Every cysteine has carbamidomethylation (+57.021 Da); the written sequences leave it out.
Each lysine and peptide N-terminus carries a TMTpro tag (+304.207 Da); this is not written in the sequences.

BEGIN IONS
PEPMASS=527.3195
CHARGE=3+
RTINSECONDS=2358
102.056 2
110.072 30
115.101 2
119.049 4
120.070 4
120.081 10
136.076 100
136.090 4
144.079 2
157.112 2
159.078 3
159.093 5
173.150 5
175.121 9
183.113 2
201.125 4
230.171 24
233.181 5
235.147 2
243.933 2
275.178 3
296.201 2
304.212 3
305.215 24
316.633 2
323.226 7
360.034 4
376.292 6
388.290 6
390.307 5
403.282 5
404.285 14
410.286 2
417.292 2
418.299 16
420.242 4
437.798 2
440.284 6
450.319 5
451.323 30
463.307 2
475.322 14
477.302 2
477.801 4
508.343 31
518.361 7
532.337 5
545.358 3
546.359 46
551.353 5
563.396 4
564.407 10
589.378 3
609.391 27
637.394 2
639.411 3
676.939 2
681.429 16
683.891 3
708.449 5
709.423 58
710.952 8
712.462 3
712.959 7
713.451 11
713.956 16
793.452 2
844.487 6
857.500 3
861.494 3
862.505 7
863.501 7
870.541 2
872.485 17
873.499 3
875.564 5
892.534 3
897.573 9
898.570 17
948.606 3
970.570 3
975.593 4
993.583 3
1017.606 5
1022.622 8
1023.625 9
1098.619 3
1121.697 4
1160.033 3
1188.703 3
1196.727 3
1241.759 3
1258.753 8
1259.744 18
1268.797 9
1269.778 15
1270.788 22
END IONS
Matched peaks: 451.323: y(1) | 508.343: y(2) | 609.391: y(3) | 418.299: b(1) | 475.322: b(2) | 546.359: b(3) | 709.423: b(4) | 872.485: b(5) | 390.307: a(1) | 518.361: a(3) | 681.429: a(4) | 844.487: a(5) | 159.078: int. TG | 183.113: int. VT-H2O | 201.125: int. VT | 136.076: Imm-Y | 305.215: whole tag
Interpretation: LGAYYVTGK - confident, 99%
PTMs: only the fixed ones
Chemical formula: C62[13C]14H120N12[15N]4O19
Bond coverage: 8 of 8
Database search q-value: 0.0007
Organism: Mus musculus

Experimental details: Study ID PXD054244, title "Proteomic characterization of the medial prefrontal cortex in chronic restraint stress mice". Sample: Mus musculus. Recorded for this sample: material: medial prefrontal cortex. Enzyme: trypsin. MS used: Orbitrap Fusion Lumos.